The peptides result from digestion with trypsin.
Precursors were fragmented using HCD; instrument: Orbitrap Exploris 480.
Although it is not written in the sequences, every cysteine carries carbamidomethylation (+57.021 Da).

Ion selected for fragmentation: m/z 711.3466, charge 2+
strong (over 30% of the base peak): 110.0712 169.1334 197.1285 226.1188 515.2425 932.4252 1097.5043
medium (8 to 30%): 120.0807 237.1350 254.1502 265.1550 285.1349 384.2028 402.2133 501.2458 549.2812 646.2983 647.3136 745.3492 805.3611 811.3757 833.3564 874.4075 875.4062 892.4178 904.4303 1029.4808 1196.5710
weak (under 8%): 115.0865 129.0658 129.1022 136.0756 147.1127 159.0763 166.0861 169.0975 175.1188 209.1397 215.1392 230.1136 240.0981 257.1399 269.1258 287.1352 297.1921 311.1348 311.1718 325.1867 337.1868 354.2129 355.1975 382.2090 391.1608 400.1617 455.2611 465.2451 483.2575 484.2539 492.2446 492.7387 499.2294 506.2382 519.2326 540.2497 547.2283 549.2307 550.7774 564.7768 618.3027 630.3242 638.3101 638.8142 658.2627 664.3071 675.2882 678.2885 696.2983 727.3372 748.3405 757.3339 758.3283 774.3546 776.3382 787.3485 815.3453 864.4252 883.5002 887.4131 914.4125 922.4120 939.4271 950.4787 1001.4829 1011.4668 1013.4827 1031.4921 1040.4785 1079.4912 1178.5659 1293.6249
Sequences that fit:
#1 GAPVGTQFDFHVF (firm, 99%)
Intensity explained: 42%
Identified fragments: {"110.0712": "imm H", "120.0807": "imm F", "129.0658": "b2", "166.0861": "y1", "226.1188": "b3", "254.1502": "int. PVG", "265.1550": "y2", "269.1258": "int. GTQ-H2O", "287.1352": "int. GTQ", "297.1921": "a4", "325.1867": "b4", "354.2129": "a5", "355.1975": "int. PVGT", "382.2090": "b5", "384.2028": "y3-H2O", "391.1608": "int. QFD", "400.1617": "int. DFH", "402.2133": "y3", "455.2611": "a6", "465.2451": "b6-H2O", "483.2575": "b6", "499.2294": "int. DFHV", "540.2497": "y9-H2O²⁺", "547.2283": "int. FDFH", "549.2812": "y4", "630.3242": "int. PVGTQF", "638.3101": "y11-H2O²⁺", "638.8142": "y11-H2O²⁺ isotope", "646.2983": "y5-H2O", "647.3136": "y11²⁺", "664.3071": "y5", "811.3757": "y6", "922.4120": "y7-NH3", "939.4271": "y7", "1040.4785": "y8", "1079.4912": "y9-H2O", "1097.5043": "y9", "1178.5659": "y10-H2O", "1196.5710": "y10", "1293.6249": "y11"}